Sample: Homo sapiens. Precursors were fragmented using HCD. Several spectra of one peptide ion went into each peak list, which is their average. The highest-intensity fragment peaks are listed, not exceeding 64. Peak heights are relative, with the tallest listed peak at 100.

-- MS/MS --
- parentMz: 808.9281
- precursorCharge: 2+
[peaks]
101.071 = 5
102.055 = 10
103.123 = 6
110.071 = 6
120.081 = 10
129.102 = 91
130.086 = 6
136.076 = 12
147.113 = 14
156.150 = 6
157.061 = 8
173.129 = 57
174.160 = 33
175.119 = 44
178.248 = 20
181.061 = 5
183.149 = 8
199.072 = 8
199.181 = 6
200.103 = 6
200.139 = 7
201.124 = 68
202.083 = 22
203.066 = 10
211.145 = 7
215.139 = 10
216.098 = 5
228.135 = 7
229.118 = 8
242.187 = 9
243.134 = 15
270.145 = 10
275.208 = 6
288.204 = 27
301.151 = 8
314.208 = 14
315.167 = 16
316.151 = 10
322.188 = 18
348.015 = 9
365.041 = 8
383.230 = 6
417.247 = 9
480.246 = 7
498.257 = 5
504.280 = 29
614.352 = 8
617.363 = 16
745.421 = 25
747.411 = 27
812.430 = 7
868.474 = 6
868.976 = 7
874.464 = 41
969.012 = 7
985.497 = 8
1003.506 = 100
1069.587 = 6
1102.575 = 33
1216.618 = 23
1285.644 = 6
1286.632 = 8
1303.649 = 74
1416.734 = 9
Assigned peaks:
175.119 → y1
288.204 → y2
417.247 → y3
504.280 → y4
617.363 → y5
745.421 → y6
874.464 → y7
1003.506 → y8
1102.575 → y9
1216.618 → y10
1303.649 → y11
1416.734 → y12
201.124 → b2
314.208 → b3
614.352 → b6
985.497 → y8-H2O
1285.644 → y11-H2O
1286.632 → y11-NH3
383.230 → b4-H2O
498.257 → b5-NH3
173.129 → a2
202.083 → internal SN
215.139 → internal EI-CO
229.118 → internal VE
243.134 → internal EI
301.151 → internal SNV
315.167 → internal ISN
101.071 → Imm-Q
102.055 → Imm-E
Plausible peptides:
1) SLISNVEEQLSEIR - firm
Molecular formula: C68H117N19O26 | Calculated mass: 1615.8417 Da | Intensity explained: 63% | Bonds covered: 12 of 13 | Protein match: Keratin, type I cuticular Ha8 (KRT38, O76015) | Residues: 364-377 | Order not shown by the fragments: S1-L2